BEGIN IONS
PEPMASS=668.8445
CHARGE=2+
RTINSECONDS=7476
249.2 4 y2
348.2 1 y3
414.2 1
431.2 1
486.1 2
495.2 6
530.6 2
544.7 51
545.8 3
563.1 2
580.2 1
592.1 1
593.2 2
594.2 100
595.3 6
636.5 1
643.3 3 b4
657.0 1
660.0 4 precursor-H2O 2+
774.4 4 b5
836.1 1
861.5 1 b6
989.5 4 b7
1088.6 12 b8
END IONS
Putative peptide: (+229.16)-NADIMSQVVM
Est. probability: 90%
Modifications: a TMT 6/10/11-plex tag on the N-terminus; Precursor error: +1.1 ppm; Intensity explained: 15%; Bonds covered: 5 of 9; Protein's organism: Paratrimastix pyriformis; Precursor neutral mass: 1335.674 Da; Termini: one end was not made by the enzyme; Order not shown by the fragments: N1-I4, V9-M10

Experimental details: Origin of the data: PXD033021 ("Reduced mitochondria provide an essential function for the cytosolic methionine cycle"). Biological source: Paratrimastix pyriformis. Recorded for this sample: material: cells; tmt channels: differential centrifugation subcellular fractions (LOPIT). Digestion protease: trypsin. Setup: Orbitrap Fusion, CID. Expect fragment mass errors of up to 0.5 m/z.